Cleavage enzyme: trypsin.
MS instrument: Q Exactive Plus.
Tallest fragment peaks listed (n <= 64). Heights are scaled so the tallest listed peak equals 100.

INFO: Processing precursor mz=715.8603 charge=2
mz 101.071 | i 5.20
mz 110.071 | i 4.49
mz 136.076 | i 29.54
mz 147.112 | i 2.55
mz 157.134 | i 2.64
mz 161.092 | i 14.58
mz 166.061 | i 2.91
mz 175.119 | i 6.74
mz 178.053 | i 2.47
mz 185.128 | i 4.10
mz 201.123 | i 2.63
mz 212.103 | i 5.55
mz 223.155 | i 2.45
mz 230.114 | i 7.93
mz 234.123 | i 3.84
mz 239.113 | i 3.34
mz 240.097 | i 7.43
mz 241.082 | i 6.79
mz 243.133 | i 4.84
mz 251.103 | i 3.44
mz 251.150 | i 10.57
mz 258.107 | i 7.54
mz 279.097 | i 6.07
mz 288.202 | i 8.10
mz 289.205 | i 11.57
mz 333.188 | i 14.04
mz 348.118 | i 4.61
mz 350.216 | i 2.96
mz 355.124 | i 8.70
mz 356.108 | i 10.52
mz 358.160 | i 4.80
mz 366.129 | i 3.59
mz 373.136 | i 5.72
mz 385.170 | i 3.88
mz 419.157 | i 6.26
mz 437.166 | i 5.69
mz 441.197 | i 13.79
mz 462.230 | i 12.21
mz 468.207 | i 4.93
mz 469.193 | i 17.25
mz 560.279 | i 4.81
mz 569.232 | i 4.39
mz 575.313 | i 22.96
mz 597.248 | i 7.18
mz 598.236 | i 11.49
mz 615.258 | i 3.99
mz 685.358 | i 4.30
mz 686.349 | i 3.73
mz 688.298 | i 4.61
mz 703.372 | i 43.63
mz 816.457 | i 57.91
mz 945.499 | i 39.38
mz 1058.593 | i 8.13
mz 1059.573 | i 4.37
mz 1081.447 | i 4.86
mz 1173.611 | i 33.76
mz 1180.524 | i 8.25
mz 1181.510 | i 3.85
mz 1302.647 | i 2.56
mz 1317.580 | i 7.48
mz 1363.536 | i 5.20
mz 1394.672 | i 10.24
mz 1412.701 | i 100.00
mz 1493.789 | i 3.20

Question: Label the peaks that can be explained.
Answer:
- 101.07: a1
- 175.12: y1
- 230.11: a2
- 240.10: b2-H2O
- 241.08: b2-NH3
- 243.13: internal LE
- 258.11: b2
- 333.19: y3
- 355.12: b3-H2O
- 356.11: b3-NH3
- 358.16: internal EDL
- 373.14: b3
- 462.23: y4
- 468.21: b4-H2O
- 469.19: b4-NH3
- 575.31: y5
- 597.25: b5-H2O
- 598.24: b5-NH3
- 615.26: b5
- 685.36: y6-H2O
- 686.35: y6-NH3
- 703.37: y6
- 816.46: y7
- 945.50: y8
- 1058.59: y9
- 1173.61: y10
- 1302.65: y11

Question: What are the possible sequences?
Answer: QEDLEIQLEGTR
Certainty: 0.99

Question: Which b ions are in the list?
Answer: b2, b3 and b5.

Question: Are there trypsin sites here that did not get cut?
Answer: No, none.